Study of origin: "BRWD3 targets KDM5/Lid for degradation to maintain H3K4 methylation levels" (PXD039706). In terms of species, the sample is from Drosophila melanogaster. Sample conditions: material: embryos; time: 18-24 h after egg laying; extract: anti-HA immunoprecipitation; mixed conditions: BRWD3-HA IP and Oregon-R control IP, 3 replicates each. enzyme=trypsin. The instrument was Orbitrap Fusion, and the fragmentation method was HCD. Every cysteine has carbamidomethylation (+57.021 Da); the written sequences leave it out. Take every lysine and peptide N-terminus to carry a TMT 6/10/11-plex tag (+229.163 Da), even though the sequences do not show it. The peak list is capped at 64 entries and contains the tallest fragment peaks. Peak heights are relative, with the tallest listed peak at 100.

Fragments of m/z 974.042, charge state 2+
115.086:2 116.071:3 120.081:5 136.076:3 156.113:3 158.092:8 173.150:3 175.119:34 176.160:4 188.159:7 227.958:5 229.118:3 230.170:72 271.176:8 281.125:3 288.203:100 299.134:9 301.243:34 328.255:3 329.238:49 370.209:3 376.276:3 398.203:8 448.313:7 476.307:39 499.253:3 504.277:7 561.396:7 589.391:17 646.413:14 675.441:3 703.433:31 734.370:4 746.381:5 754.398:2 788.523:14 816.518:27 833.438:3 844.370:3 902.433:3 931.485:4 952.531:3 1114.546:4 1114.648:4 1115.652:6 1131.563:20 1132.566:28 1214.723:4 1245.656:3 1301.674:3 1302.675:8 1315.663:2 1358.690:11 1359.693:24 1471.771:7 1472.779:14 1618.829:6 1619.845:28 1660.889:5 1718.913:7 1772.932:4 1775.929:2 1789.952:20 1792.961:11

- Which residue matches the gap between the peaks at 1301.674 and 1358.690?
  A residue mass of 57.021, that of glycine (G), matches the observed gap of 57.016.

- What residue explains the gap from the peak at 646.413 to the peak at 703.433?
  The match is glycine (G): gap 57.020, residue mass 57.021.

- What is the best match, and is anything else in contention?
  VFLGGLPSNVTETDLR (0.99)

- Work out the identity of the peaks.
  120.08 Imm-F, 158.09 y1-NH3, 175.12 y1, 229.12 int. DL, 230.17 tag ion, 271.18 y2-NH3, 281.13 int. PSN-H2O, 288.20 y2, 299.13 int. PSN, 301.24 a1, 329.24 b1, 398.20 int. PSNV, 448.31 a2, 476.31 b2, 499.25 int. PSNVT, 504.28 y4, 561.40 a3, 589.39 b3, 646.41 b4, 675.44 a5, 703.43 b5, 734.37 y6, 788.52 a6, 816.52 b6, 833.44 y7, 1114.55 y10-NH3, 1114.65 b9, 1131.56 y10, 1301.67 y12, 1358.69 y13, 1471.77 y14, 1618.83 y15

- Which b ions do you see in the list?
  b1, b2, b3, b4, b5, b6 and b9.

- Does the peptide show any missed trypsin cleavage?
  Missed cleavages: none.

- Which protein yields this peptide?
  Heterogeneous nuclear ribonucleoprotein 27C (Hrb27C, P48809), residues 98 to 113; number of other genes with the same peptide: 1.